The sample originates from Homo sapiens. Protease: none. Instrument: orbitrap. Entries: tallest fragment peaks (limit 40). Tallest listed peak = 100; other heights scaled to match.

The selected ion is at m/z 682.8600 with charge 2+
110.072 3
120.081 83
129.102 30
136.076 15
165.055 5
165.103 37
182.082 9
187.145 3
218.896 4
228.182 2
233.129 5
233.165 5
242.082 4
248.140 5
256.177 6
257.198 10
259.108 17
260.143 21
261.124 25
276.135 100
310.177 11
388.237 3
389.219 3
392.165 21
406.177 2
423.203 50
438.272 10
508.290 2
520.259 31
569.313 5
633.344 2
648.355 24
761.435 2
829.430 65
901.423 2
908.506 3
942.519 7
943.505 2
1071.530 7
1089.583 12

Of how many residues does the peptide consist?
10 amino acid residues.

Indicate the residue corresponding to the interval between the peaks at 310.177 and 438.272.
Gap 128.095: lysine (K), residue mass 128.095.

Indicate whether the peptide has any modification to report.
The answer is no.

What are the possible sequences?
FQFIPYMKKY
Posterior probability: 99%

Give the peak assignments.
182.082 y_1+ | 310.177 y_2+ | 438.272 y_3+ | 569.313 y_4+ | 829.430 y_6+ | 942.519 y_7+ | 1089.583 y_8+ | 276.135 b_2+ | 423.203 b_3+ | 633.344 b_5+ | 259.108 b_2-NH3+ | 406.177 b_3-NH3+ | 248.140 a_2+ | 233.129 internal PY-CO | 257.198 internal KK | 260.143 internal MK | 261.124 internal PY | 388.237 internal MKK | 389.219 internal QFI | 392.165 internal PYM | 520.259 internal PYMK | 648.355 internal PYMKK | 120.081 Imm-F | 136.076 Imm-Y

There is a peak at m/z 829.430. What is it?
The signal at m/z 829.430 corresponds to y_6+, namely the last 6 residues (PYMKKY), charge 1+.

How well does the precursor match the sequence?
m/z (calc) = 682.8572; error = +4.1 ppm.

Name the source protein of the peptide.
Methylsterol monooxygenase 1 (MSMO1, Q15800), residues 72 to 81.

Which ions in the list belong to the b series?
b2, b3 and b5.